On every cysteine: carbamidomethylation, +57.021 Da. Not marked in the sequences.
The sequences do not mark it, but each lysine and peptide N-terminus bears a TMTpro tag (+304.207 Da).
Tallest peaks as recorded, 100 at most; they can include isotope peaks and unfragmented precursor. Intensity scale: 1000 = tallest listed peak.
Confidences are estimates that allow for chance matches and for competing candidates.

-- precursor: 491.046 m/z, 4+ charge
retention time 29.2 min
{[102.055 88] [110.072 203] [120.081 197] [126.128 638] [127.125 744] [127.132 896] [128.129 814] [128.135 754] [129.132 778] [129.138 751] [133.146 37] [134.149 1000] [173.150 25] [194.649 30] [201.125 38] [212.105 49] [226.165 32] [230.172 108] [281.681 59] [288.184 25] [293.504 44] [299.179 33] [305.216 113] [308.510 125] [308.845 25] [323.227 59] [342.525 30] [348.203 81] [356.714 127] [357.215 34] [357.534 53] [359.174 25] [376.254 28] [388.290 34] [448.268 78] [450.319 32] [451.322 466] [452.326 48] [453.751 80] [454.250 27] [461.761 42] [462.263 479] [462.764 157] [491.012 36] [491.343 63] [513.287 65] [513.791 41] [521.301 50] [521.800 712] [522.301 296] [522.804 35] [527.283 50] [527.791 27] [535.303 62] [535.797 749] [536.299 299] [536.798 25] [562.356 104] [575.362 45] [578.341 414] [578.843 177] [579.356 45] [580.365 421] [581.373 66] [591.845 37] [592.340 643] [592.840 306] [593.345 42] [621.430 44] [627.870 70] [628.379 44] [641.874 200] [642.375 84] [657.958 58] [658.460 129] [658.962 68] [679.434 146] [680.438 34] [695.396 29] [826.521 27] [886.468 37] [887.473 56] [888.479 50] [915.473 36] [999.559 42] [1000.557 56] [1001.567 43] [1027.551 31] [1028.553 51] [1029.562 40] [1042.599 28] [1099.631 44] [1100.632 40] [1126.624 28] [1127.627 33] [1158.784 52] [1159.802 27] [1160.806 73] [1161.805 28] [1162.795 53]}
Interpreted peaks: 134.149 = tag reporter; 127.132 = tag reporter; 128.129 = tag reporter; 129.132 = tag reporter; 128.135 = tag reporter; 129.138 = tag reporter; 535.797 = b6++; 127.125 = tag reporter; 592.340 = b7++; 126.128 = tag reporter; 462.263 = b5++; 451.322 = y1; 580.365 = y2; 592.840 = b7++ 13C; 536.299 = b6++ 13C; 110.072 = immonium H; 641.874 = b8++; 120.081 = immonium F; 462.764 = b5++ 13C; 679.434 = y3; 356.714 = b3++; 308.510 = b5+++; 305.216 = cleaved tag; 562.356 = y2-H2O; 102.055 = immonium E; 642.375 = b8++ 13C; 348.203 = b3-NH3++; 453.751 = b5-NH3++; 581.373 = y2 13C; 281.681 = y2-H2O++; 357.534 = b6+++; 527.283 = b6-NH3++; 212.105 = int(PN); 452.326 = y1 13C; 575.362 = b2; 593.345 = b7++ 13C2; 133.146 = tag reporter; 680.438 = y3 13C; 357.215 = b3++ 13C; 226.165 = y1++; 695.396 = b3-NH3; 454.250 = b5-NH3++ 13C; 308.845 = b5+++ 13C; 288.184 = b2++; 536.798 = b6++ 13C2; 359.174 = int(PNF)
Proposed sequence: NRHPNFLVVEK
ID confidence: 99%
Chemical formula: C77[13C]14H147N21[15N]4O22
Monoisotopic mass: 1960.1504 Da
Precursor neutral mass: 1960.155 Da

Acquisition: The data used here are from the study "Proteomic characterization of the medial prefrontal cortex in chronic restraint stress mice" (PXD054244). The sample was prepared from Mus musculus. The sample: material: medial prefrontal cortex. Digestion enzyme: trypsin. Instrument | Orbitrap Fusion Lumos.